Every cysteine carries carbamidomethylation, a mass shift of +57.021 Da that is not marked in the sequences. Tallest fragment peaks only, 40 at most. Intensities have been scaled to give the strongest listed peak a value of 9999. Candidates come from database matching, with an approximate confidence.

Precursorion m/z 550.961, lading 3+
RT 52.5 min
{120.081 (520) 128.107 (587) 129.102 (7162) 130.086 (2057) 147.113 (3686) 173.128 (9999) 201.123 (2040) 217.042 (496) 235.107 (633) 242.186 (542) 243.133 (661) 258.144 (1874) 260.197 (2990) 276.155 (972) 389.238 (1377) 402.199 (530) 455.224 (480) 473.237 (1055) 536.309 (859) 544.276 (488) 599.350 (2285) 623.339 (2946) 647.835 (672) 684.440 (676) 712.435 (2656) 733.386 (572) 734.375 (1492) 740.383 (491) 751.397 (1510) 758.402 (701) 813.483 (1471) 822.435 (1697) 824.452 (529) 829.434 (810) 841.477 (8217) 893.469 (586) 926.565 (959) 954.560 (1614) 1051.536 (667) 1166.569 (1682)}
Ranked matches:
1. TVGVKN[+0.9840]GTAAQSFLEK: 95%
PTMs: deamidation on N6; Calculated monoisotopic mass: 1649.8625 Da; Matched intensity: 64%; Source protein: ABC transporter substrate-binding protein/permease (IGS65_004085, A0AAX1K5A2); Residues: 134-149; Residues whose order the peaks leave open: T1-V2, G7-T8
Fragment assignments: 173.128 (a2), 129.102 (y1-H2O), 147.113 (y1), 623.339 (y5), 130.086 (y1-NH3), 201.123 (b2), 258.144 (b3), 822.435 (y7), 1166.569 (y11), 751.397 (y6), 734.375 (y6-NH3), 389.238 (y3), 276.155 (y2), 536.309 (y4), 829.434 (b9), 758.402 (b8), 647.835 (y12++), 1051.536 (y10), 243.133 (internal-LE), 235.107 (internal-SF), 893.469 (y8), 733.386 (y6-H2O), 402.199 (internal-KN[+0.9840]GT), 120.081 (immonium F)

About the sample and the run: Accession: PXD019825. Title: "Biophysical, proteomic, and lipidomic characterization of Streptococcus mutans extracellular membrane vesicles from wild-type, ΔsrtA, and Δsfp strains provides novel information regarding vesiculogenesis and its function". Organism of origin: Streptococcus mutans serotype C. Conditions of this sample: material: cytoplasmic membrane; medium: Terleckyj defined medium; genotype: sfp deletion. The protease here was trypsin. Instrument used: Q Exactive HF.